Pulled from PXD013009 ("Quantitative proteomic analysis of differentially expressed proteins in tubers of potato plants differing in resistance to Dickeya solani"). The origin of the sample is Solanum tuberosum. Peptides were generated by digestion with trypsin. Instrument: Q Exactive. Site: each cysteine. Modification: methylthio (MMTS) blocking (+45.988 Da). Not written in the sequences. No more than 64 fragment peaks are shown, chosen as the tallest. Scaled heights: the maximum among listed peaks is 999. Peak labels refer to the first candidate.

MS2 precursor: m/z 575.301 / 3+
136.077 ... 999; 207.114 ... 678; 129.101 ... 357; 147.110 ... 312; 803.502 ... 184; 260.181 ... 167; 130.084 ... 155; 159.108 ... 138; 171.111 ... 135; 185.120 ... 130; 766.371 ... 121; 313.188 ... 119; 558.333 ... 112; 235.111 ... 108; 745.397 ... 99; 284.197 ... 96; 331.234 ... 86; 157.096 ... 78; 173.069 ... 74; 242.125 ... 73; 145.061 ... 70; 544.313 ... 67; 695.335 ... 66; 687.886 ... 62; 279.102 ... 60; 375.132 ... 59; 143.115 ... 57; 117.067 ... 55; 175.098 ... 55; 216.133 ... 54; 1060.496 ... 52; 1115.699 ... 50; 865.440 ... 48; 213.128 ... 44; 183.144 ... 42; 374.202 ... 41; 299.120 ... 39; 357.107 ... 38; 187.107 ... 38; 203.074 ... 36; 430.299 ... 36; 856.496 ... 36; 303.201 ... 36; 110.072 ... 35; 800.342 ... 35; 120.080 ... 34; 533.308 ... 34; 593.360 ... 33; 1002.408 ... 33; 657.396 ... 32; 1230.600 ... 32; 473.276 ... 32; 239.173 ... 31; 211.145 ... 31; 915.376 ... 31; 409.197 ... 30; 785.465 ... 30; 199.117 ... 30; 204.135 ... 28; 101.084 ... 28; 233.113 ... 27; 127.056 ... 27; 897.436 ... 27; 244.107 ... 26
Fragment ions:
imm Y 136.077
a2 207.114
y1-H2O 129.101
y1 147.110
y7 803.502
int. VA 171.111
int. PSK 313.188
b2 235.111
y14++ 745.397
int. VAI 284.197
y3 331.234
int. GS 145.061
int. PIYVA 544.313
y13++ 687.886
int. GS-CO 117.067
int. SK 216.133
y10 1115.699
y4 430.299
y5 593.360
int. PIYVAI 657.396
int. PIYV 473.276
int. PI 211.145
Proposed peptide: AYDGSDPSKPIYVAIK (high)
Monoisotopic mass: 1722.8829 Da
Matched intensity: 62%
Residues the ladder does not order: A1-Y2, G4-D6, P7-K9, P10-I11, A14-I15